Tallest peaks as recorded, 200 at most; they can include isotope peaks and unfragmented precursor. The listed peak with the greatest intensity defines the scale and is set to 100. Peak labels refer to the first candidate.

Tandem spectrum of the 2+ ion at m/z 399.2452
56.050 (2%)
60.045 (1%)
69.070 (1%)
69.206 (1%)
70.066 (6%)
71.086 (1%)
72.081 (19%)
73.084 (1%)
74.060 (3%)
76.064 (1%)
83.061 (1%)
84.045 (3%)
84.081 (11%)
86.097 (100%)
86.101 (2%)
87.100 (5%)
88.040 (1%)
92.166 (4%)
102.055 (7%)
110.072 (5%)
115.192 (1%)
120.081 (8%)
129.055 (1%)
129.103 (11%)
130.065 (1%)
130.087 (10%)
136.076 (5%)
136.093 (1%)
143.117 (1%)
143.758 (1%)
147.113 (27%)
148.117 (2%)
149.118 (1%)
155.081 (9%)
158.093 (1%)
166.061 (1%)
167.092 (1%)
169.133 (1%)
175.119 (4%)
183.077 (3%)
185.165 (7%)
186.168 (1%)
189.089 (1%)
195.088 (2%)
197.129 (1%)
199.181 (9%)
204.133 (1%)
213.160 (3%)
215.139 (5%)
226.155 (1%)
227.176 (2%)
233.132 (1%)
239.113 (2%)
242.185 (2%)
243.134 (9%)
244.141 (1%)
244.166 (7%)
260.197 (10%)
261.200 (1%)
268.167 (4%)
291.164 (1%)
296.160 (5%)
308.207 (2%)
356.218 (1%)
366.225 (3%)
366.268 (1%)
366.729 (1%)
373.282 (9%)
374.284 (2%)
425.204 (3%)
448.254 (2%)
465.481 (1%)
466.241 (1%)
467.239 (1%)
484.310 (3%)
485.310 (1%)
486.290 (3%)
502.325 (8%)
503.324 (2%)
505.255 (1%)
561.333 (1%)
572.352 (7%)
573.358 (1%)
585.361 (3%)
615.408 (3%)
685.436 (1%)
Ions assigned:
84.045 → a1
84.081 → immonium K-NH3
86.097 → immonium L/I
87.100 → immonium L/I M+1
102.055 → immonium E
129.103 → y1-H2O
130.087 → y1-NH3
147.113 → y1
148.117 → y1 M+1
155.081 → a2
183.077 → b2
199.181 → int LL-CO
215.139 → int LE-CO
227.176 → int LL
242.185 → y2-H2O
243.134 → int LE
260.197 → y2
261.200 → y2 M+1
268.167 → a3
296.160 → b3
308.207 → y5++
356.218 → int LEL
373.282 → y3
374.284 → y3 M+1
425.204 → b4
484.310 → y4-H2O
485.310 → y4-H2O M+1
502.325 → y4
503.324 → y4 M+1
615.408 → y5
ID: E[-18.0106]ALELLK
Est. probability: 0.85
PTMs: dehydration on E1
Chemical formula: C37H64N8O11
Theoretical neutral mass: 796.4695 Da
Precursor error: +8.0 ppm
Explained intensity: 67%
Cleavages seen: 5 of 6
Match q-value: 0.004
Precursor neutral mass: 796.476 Da
Order not fixed by the main ion series: E1-A2

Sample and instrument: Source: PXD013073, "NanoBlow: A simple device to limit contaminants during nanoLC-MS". Sample from Mus musculus. Sample details: material: brain tryptic digest; dose: 100 ng peptide injected. The digestion used trypsin. Fragmentation by HCD; spectra measured on Q Exactive.